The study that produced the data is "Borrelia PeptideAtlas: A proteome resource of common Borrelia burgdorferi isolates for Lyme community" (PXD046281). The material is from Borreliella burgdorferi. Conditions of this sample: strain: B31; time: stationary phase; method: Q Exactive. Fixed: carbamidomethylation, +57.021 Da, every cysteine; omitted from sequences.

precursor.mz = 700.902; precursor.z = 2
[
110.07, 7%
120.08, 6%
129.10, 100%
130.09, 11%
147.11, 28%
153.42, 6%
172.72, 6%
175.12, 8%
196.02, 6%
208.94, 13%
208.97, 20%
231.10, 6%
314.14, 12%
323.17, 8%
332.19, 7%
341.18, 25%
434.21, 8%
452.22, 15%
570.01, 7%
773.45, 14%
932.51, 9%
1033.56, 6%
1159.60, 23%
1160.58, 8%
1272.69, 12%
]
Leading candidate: no reliable match